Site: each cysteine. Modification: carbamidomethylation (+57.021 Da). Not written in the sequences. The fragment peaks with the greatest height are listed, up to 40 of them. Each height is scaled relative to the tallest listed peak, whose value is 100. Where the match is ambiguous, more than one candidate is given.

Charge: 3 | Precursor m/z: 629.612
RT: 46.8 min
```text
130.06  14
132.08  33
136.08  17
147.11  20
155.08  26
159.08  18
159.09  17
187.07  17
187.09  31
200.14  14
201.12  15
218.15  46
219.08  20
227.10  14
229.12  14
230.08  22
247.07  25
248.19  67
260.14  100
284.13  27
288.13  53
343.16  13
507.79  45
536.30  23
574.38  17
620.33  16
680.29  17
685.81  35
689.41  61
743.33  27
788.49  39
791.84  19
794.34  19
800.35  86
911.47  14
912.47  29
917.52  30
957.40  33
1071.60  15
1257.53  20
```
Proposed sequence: TWNDLGDKYNSMEDAK (99%)
Mods: none; Elemental formula: C80H119N21O30S; Bonds covered: 9 of 15; Taxon: Homo sapiens; Observed mass: 1885.814 Da
Assignments:
147.11 → y1
218.15 → y2
680.29 → y6
794.34 → y7
957.40 → y8
1257.53 → y11
685.81 → y12++
743.33 → y13++
800.35 → y14++
288.13 → b2
200.14 → y2-H2O
201.12 → y2-NH3
791.84 → y14-NH3++
260.14 → a2
159.08 → int DA-CO
187.07 → int DA
219.08 → int SM
229.12 → int DL
230.08 → int ND
343.16 → int NDL
136.08 → imm Y
159.09 → imm W

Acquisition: The sample analysed here came from Homo sapiens. Sample conditions: strain: HCA2-hTert; material: primary fibroblasts; genotype: wild type; treatment: heavy SILAC labeling (13C6 Arg, 13C6 Lys); time: 4 days of labeling; medium: SILAC MEM with 15% dialyzed FBS; setting: confluent quiescent culture; fraction: 3. Fragmentation method: HCD.